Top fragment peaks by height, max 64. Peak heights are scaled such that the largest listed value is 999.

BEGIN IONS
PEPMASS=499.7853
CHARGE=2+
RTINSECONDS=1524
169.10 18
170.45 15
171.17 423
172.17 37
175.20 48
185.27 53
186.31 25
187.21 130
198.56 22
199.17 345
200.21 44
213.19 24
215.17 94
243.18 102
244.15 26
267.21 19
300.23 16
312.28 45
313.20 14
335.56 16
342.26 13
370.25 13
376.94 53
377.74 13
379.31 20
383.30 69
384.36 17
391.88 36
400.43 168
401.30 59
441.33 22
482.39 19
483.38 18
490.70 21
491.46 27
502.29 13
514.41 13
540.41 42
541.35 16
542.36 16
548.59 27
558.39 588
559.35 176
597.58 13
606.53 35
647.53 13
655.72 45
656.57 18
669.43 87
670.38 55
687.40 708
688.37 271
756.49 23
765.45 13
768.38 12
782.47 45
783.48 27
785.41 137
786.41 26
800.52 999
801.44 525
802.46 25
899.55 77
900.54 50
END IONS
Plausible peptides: {"VVIEGTPQR": "high"}
Precursor error: +0.4 ppm
Measured neutral mass: 997.556 Da
Assigned peaks: y7 800.52, y6 687.40, y5 558.39, y7 13C 801.44, a2 171.17, b2 199.17, y6 13C 688.37, y5 13C 559.35, y3 400.43, y6-18 669.43, y8 899.55, y3-17 383.30, y3 13C 401.30, y8 13C 900.54, y1 175.20, b3 312.28, y7-18 782.47, y5-18 540.41, b4 441.33, y3-17 13C 384.36

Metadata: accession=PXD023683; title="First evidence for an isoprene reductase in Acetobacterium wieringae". Conditions of this sample: organism: enrichment culture (Acetobacterium wieringae and Comamonas sp.); material: cells; medium: H2/bicarbonate minimal medium; treatment: no isoprene; time: 10 days. Protease: trypsin. The instrument in this experiment was Orbitrap Fusion Lumos; ions were fragmented by HCD. Fragments were measured at unit resolution, so match them within 0.5 m/z.